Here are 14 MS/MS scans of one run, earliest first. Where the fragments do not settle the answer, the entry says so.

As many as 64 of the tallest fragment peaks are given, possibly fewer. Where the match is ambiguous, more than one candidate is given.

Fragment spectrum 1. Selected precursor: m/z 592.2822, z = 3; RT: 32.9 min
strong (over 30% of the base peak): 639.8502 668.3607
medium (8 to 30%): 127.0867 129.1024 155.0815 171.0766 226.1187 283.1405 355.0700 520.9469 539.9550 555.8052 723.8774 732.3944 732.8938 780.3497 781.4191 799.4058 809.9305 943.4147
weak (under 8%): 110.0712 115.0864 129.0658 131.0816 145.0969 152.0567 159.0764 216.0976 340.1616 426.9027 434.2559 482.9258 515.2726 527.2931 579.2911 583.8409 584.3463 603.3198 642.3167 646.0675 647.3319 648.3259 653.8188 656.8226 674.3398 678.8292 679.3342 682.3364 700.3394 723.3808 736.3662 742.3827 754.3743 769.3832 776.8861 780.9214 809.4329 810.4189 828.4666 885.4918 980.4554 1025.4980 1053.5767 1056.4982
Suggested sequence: no peptide assigned

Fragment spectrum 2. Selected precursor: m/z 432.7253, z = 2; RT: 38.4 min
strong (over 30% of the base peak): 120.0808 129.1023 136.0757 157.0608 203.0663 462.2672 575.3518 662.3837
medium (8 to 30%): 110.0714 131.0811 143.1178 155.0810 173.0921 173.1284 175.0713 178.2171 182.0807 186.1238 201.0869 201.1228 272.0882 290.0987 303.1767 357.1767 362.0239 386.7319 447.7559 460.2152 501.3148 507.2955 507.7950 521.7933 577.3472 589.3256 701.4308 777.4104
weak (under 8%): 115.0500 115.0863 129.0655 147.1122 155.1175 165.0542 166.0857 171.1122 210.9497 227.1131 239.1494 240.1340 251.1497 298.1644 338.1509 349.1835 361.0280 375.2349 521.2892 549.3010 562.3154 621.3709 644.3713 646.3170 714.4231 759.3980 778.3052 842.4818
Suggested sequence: SDSISRSL
Confidence: 98%
Calculated mass: 863.4349 Da; Matched intensity: 35%; From protein: Zinc finger protein 697 (ZNF697, Q5TEC3); Protein's organism: Homo sapiens; Order not fixed by the main ion series: S7-L8
Labelled peaks: 175.0713 (a2), 201.1228 (y2-18), 203.0663 (b2), 272.0882 (b3-18), 290.0987 (b3), 375.2349 (y3), 462.2672 (y4), 575.3518 (y5), 644.3713 (y6-18), 646.3170 (b6), 662.3837 (y6), 759.3980 (y7-18), 777.4104 (y7)

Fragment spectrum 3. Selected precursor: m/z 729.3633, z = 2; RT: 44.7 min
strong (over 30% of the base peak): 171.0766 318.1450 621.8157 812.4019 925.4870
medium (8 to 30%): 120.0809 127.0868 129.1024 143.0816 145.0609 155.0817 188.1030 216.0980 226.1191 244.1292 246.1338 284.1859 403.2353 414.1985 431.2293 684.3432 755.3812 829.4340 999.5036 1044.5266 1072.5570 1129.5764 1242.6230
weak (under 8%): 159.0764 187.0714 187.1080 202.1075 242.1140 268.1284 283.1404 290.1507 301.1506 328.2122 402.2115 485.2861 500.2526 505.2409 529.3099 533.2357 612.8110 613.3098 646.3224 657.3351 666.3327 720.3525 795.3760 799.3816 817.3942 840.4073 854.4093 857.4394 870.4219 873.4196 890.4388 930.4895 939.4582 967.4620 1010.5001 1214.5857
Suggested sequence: unknown

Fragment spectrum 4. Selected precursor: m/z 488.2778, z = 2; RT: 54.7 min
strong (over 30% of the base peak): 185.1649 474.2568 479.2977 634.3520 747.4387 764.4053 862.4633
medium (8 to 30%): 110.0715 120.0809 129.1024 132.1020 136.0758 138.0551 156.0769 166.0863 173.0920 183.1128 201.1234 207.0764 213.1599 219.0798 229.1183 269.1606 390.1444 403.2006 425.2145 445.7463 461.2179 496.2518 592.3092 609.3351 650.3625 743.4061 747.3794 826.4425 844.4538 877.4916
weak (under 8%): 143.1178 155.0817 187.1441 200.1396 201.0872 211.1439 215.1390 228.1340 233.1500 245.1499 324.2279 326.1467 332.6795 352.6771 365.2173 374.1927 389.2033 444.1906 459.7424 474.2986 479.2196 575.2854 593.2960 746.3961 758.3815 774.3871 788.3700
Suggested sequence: IDLSRASTL
Confidence: 95%
Calculated mass: 974.5397 Da; Matched intensity: 32%; From protein: 3-hydroxy-3-methylglutaryl-coenzyme A reductase (HMGCR, P04035); Protein's organism: Homo sapiens; Order not fixed by the main ion series: S4-S7
Labelled peaks: 132.1020 (y1), 201.1234 (a2), 215.1390 (y2-18), 229.1183 (b2), 233.1500 (y2), 365.2173 (y7-18^2), 634.3520 (y6), 743.4061 (b7), 747.4387 (y7), 826.4425 (b8-18), 844.4538 (b8), 862.4633 (y8)
Further peaks fit a co-eluting peptide: VLNGNPLLH [z=2] - 156.0769 (y1), 213.1599 (b2), 269.1606 (y2), 479.2977 (y4), 650.3625 (y6), 764.4053 (y7), 877.4916 (y8)

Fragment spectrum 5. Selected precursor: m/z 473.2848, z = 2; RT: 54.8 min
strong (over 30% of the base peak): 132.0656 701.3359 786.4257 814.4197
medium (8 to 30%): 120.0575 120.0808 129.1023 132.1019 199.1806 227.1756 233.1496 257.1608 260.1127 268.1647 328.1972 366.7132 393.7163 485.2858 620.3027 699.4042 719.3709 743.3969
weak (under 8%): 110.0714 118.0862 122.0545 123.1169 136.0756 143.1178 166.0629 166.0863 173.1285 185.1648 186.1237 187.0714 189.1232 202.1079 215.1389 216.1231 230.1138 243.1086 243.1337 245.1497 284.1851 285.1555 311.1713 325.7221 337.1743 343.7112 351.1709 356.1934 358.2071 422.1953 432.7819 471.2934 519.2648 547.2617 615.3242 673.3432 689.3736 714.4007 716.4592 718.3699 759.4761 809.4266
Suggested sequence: TQKLIETL
Confidence: 50%
Labelled peaks: 132.1019 (y1), 215.1389 (y2-18), 230.1138 (b2), 233.1496 (y2), 358.2071 (b3), 471.2934 (b4), 716.4592 (y6)

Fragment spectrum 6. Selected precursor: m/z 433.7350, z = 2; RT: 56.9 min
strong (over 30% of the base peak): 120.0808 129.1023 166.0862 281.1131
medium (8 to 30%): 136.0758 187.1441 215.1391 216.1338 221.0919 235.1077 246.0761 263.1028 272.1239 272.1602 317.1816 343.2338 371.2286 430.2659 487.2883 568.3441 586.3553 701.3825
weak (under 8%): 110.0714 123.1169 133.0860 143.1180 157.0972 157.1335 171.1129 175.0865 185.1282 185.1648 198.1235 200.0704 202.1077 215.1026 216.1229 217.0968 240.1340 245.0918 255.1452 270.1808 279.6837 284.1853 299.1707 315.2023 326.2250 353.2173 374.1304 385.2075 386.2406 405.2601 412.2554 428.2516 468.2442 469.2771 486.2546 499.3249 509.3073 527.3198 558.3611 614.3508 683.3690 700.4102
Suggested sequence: SKTLGVDF
Confidence: 95%
Calculated mass: 865.4545 Da; Matched intensity: 72%; From protein: Carbamoyl-phosphate synthase [ammonia], mitochondrial (CPS1, P31327); Protein's organism: Homo sapiens; Order not fixed by the main ion series: S1-K2
Labelled peaks: 120.0808 (immonium F), 129.1023 (internal GV-28), 143.1180 (internal LG-28), 157.0972 (internal GV), 166.0862 (y1), 171.1129 (internal LG), 187.1441 (internal TL-28), 198.1235 (b2-18), 215.1026 (internal VD), 215.1391 (internal TL), 216.1338 (b2), 263.1028 (y2-18), 270.1808 (internal LGV), 272.1239 (internal GVD), 272.1602 (internal TLG), 281.1131 (y2), 299.1707 (b3-18), 317.1816 (b3), 343.2338 (internal KTL), 371.2286 (internal TLGV), 385.2075 (internal LGVD), 412.2554 (b4-18), 430.2659 (b4), 469.2771 (b5-18), 487.2883 (b5), 558.3611 (a6), 568.3441 (b6-18), 586.3553 (b6), 683.3690 (b7-18), 701.3825 (b7)

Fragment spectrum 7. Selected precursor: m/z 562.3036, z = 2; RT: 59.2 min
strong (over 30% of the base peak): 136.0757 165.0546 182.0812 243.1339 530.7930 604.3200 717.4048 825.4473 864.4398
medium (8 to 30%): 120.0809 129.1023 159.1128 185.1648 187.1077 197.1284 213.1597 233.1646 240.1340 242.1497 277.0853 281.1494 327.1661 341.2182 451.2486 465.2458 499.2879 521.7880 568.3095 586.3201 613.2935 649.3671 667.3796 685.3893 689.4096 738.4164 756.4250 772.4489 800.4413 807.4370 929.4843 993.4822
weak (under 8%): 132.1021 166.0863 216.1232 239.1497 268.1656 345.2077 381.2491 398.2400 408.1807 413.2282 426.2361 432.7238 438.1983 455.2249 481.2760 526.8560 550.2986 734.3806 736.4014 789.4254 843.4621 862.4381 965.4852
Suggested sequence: VLQGTSVASVY
Confidence: 98%
Calculated mass: 1122.5921 Da; Matched intensity: 37%; From protein: Serum paraoxonase/lactonase 3 (PON3, Q15166); Protein's organism: Homo sapiens; Order not fixed by the main ion series: V1-L2
Labelled peaks: 136.0757 (immonium Y), 182.0812 (y1), 185.1648 (a2), 213.1597 (b2), 281.1494 (y2), 341.2182 (b3), 398.2400 (b4), 481.2760 (b5-18), 499.2879 (b5), 568.3095 (b6-18), 586.3201 (b6), 667.3796 (b7-18), 685.3893 (b7), 738.4164 (b8-18), 756.4250 (b8), 825.4473 (b9-18), 843.4621 (b9)

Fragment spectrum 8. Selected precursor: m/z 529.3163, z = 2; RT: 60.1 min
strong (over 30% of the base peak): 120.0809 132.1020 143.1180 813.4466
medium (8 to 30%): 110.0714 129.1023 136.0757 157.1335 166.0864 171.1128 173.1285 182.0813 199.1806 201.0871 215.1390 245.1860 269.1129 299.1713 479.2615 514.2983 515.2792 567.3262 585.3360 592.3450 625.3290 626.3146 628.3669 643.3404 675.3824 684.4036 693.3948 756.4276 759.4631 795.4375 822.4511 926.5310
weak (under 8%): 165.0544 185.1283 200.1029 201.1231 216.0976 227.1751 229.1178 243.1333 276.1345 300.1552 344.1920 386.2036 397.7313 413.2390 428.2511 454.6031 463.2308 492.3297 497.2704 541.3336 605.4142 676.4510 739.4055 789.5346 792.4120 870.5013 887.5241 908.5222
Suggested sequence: GLQSKAVEIL
Confidence: 98%
Calculated mass: 1056.6179 Da; Matched intensity: 53%; From protein: Sterol carrier protein 2 (SCP2, P22307); Protein's organism: Homo sapiens; Order not fixed by the main ion series: G1-L2
Labelled peaks: 132.1020 (y1), 143.1180 (a2), 171.1128 (b2), 201.1231 (internal VE-28), 215.1390 (internal EI-28), 216.0976 (internal QS), 227.1751 (y2-18), 229.1178 (internal VE), 243.1333 (internal EI), 245.1860 (y2), 299.1713 (b3), 300.1552 (internal AVE), 344.1920 (internal QSK), 386.2036 (b4), 413.2390 (internal AVEI), 428.2511 (internal KAVE), 497.2704 (b5-17), 514.2983 (b5), 567.3262 (b6-18), 585.3360 (b6), 684.4036 (b7), 759.4631 (y7), 795.4375 (b8-18), 813.4466 (b8), 870.5013 (y8-17), 887.5241 (y8), 908.5222 (b9-18), 926.5310 (b9)

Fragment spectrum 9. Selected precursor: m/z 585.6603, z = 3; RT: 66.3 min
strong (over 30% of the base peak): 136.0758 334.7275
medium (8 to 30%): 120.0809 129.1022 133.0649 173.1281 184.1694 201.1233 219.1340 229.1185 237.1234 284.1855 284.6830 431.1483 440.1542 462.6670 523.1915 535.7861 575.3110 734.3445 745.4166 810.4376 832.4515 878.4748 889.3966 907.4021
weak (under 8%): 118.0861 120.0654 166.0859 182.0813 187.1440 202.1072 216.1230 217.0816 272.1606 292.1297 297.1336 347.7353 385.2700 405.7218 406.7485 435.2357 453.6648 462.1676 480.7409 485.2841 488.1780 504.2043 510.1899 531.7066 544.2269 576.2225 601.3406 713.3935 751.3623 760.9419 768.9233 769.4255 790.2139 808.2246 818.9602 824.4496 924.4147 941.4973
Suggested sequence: VPKEGALDLSGLRAIDT
Confidence: 90%
Calculated mass: 1753.9574 Da; Matched intensity: 13%; From protein: Phosphoenolpyruvate carboxykinase [GTP], mitochondrial (PCK2, Q16822); Protein's organism: Homo sapiens; Order not fixed by the main ion series: V1-D8, G11-L12, R13-I15
Labelled peaks: 120.0654 (y1), 217.0816 (y2-18), 405.7218 (b8^2), 575.3110 (y5), 745.4166 (y7), 760.9419 (b15^2), 810.4376 (b8), 832.4515 (y8)

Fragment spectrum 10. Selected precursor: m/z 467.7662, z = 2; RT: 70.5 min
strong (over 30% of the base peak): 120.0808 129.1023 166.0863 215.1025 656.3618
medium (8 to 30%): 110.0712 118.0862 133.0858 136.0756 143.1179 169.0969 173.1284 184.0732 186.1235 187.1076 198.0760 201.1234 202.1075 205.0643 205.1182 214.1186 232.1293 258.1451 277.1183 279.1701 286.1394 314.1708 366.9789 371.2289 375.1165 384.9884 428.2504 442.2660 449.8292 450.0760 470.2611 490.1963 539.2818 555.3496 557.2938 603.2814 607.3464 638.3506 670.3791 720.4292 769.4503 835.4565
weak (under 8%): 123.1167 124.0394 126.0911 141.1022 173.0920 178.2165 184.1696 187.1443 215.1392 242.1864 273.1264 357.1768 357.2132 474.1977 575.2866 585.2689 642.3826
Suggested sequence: VDLKAELF
Confidence: 90%
Calculated mass: 933.5171 Da; Matched intensity: 43%; From protein: Coiled-coil domain-containing protein 174 (CCDC174, Q6PII3); Protein's organism: Homo sapiens; Order not fixed by the main ion series: K4-E6
Labelled peaks: 120.0808 (immonium F), 166.0863 (y1), 187.1076 (a2), 215.1025 (b2), 279.1701 (y2), 314.1708 (internal AEL), 357.2132 (internal DLK), 428.2504 (internal DLKA), 442.2660 (internal LKAE), 607.3464 (y5), 638.3506 (b6-18), 656.3618 (b6), 720.4292 (y6), 769.4503 (b7), 835.4565 (y7)

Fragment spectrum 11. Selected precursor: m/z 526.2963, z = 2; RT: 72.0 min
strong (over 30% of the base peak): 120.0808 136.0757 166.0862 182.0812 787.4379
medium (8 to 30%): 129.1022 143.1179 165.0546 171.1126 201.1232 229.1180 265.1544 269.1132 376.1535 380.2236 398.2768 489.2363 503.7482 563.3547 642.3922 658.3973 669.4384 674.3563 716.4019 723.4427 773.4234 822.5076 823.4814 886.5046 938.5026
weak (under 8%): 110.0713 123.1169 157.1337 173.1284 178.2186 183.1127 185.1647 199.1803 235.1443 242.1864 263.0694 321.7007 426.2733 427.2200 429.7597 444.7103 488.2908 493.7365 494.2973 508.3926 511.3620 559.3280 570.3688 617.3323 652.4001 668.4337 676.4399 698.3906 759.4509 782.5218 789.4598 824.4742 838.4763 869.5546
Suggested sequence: LDM[Oxidation]LKVAVF
Confidence: 99%
Calculated mass: 1050.5784 Da; Matched intensity: 58%; From protein: Piezo-type mechanosensitive ion channel component 1 (PIEZO1, Q92508); Protein's organism: Homo sapiens; Order not fixed by the main ion series: none
Labelled peaks: 120.0808 (immonium F), 143.1179 (internal VA-28), 166.0862 (y1), 171.1126 (internal VA), 201.1232 (a2), 229.1180 (b2), 242.1864 (internal LK), 263.0694 (internal DM[Oxidation]), 265.1544 (y2), 376.1535 (b3), 398.2768 (internal KVAV), 488.2908 (internal M[Oxidation]LKV), 489.2363 (b4), 494.2973 (parent-64^2), 563.3547 (y5), 617.3323 (b5), 652.4001 (b6-64), 676.4399 (y6), 698.3906 (b6-18), 716.4019 (b6), 723.4427 (b7-64), 787.4379 (b7), 822.5076 (b8-64), 823.4814 (y7), 886.5046 (b8), 938.5026 (y8)

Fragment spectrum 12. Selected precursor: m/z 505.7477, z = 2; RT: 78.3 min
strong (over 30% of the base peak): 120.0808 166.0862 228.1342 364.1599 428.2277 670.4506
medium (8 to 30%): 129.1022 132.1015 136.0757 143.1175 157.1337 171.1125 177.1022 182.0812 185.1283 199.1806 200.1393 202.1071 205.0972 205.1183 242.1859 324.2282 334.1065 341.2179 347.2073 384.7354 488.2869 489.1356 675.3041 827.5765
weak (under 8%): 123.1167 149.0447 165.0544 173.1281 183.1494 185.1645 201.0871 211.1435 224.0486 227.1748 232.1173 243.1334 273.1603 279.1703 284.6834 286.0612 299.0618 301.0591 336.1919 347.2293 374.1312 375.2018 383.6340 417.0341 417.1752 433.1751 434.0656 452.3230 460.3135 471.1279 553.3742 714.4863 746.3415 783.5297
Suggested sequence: ADM[Oxidation]VIEAVF
Confidence: 70%
Labelled peaks: 120.0808 (immonium F), 166.0862 (y1), 334.1065 (b3), 336.1919 (y3), 433.1751 (b4), 675.3041 (b6), 746.3415 (b7)

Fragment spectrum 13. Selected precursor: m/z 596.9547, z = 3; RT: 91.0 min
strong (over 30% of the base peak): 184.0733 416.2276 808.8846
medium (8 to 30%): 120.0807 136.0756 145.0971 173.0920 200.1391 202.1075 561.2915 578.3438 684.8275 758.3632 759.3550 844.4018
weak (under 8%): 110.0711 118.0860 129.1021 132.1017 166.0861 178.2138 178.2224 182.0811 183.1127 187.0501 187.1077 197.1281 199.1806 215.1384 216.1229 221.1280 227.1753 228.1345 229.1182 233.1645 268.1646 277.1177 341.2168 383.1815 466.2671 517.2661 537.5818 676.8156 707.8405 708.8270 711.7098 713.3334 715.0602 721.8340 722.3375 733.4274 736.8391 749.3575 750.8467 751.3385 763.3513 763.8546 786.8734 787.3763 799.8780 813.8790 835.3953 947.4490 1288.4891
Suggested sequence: unidentified

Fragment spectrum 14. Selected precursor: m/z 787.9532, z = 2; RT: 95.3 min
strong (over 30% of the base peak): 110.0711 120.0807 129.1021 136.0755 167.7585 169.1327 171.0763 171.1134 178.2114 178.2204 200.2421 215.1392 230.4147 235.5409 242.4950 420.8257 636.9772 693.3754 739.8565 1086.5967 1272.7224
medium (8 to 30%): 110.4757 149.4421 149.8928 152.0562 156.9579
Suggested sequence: unidentified

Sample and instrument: Taxon: Homo sapiens. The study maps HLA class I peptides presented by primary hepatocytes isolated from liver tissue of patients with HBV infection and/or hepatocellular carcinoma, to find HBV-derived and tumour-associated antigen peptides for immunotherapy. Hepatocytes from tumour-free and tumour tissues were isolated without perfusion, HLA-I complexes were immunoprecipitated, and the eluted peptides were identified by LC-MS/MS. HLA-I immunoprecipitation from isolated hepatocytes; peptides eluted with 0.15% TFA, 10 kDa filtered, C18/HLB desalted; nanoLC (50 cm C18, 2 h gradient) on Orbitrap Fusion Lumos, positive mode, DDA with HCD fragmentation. The samples were not digested with a protease. Instrument: Orbitrap Fusion Lumos (fragmentation by HCD).